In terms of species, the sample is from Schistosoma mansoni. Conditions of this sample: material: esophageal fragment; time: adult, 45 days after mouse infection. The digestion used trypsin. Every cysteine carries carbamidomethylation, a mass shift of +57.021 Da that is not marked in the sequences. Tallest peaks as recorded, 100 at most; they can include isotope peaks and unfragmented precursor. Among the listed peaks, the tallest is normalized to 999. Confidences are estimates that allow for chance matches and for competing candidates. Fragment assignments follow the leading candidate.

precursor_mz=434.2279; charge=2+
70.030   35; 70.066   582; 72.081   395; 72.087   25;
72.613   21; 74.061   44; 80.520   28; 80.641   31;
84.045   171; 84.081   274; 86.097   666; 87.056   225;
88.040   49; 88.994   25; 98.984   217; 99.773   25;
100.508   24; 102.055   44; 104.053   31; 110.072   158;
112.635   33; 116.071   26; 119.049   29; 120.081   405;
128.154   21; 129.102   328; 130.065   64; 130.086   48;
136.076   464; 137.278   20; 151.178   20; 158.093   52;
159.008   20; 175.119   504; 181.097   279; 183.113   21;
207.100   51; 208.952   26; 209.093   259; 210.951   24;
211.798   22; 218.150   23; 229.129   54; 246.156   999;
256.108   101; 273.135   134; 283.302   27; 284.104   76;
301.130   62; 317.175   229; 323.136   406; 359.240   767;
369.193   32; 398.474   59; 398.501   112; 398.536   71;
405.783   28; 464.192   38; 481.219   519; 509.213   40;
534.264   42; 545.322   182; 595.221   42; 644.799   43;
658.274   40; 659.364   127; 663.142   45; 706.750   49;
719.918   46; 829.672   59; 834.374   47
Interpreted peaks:
- imm P, 70.066
- a1, 84.045
- imm L/I, 86.097
- imm N, 87.056
- y1-NH3, 158.093
- y1, 175.119
- a2, 181.097
- b2, 209.093
- y2-NH3, 229.129
- y2, 246.156
- internal-NW-CO, 273.135
- internal-NW, 301.130
- b3, 323.136
- y3, 359.240
- a4, 481.219
- b4, 509.213
- y4, 545.322
- y5, 659.364
Ranked matches:
1. [-17.0265]-QPNWIAR, 99%
Modifications: cyclisation to pyroglutamate on the N-terminus
Precursor error: +1.6 ppm
Backbone bonds with an ion: 5 of 6
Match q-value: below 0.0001
Precursor neutral mass: 866.441 Da